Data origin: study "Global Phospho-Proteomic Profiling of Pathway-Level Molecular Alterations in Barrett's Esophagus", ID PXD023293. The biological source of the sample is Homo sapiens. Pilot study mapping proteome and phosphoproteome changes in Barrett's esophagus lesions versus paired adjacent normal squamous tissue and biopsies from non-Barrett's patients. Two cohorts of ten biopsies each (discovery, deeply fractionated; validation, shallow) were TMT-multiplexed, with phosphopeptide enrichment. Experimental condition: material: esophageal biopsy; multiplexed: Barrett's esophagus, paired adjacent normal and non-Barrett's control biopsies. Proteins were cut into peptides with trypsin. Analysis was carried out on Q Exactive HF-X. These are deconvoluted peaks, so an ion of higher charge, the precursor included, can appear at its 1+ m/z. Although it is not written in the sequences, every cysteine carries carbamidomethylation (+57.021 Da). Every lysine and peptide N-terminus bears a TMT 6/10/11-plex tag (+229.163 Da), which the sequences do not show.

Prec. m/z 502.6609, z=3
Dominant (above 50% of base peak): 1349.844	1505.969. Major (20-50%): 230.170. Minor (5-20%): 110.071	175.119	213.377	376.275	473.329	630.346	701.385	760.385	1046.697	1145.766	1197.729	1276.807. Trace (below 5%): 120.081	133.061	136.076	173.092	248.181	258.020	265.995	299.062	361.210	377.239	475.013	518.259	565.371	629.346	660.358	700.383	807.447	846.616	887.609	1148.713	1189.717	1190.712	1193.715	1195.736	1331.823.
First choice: MVAELKK
Confidence: 0.90
Formula: C60[13C]12H127N12[15N]3O16S
Theoretical neutral mass: 1504.9620 Da
Matched intensity: 40%
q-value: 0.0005
Protein match: Isoform 3 of Dystonin (DST, Q03001-3)
Peaks accounted for: 230.170 [whole tag], 361.210 [b1], 376.275 [y1], 660.358 [b4], 846.616 [y3], 1046.697 [y5], 1145.766 [y6], 1505.969 [p]